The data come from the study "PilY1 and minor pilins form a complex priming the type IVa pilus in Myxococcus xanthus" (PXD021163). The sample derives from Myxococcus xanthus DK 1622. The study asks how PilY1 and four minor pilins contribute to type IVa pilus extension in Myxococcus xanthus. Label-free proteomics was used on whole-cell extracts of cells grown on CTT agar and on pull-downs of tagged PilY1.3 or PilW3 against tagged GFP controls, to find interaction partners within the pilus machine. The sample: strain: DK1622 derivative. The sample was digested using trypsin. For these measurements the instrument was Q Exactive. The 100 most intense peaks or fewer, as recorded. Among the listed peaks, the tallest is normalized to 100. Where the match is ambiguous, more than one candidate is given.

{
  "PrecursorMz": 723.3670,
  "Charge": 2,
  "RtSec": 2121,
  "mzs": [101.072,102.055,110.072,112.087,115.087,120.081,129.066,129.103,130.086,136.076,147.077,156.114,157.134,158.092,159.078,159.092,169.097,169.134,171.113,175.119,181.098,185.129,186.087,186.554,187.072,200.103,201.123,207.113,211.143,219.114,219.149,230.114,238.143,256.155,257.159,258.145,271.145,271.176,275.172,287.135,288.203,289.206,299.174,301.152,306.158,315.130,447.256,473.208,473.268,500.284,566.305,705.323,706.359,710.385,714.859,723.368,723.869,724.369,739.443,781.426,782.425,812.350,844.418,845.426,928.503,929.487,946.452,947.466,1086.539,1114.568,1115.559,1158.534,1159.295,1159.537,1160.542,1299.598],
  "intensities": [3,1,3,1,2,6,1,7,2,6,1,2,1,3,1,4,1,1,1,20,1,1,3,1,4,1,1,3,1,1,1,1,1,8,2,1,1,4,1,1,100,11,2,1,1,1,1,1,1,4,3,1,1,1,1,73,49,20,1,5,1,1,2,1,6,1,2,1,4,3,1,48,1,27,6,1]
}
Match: GAGEWFAARPDLR - very high, 99%
PTMs: none; Mass error: -1.2 ppm; Intensity explained: 84%; Cleavages seen: 7 of 12; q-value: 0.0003; Taxon: Myxococcus xanthus; Measured neutral mass: 1444.719 Da
Peak labels:
175.119,y1
288.203,y2
500.284,y4
473.268,y8^2
566.305,y9^2
129.066,b2
186.087,b3
315.130,b4
946.452,b9
1158.534,b11
271.176,y2-NH3
781.426,y7-NH3
928.503,y8-NH3
101.072,a2
158.092,a3
287.135,a4
714.859,prec-NH3^2
723.368,prec^2
159.078,GE-CO internal
187.072,GE internal
219.114,FA internal
102.055,imm(E)
112.087,imm(R-NH3)
120.081,imm(F)
159.092,imm(W)
289.206,y2+i
723.869,prec^2+i
724.369,prec^2+2i
782.425,y7-NH3+i
1159.537,b11+i
1160.542,b11+2i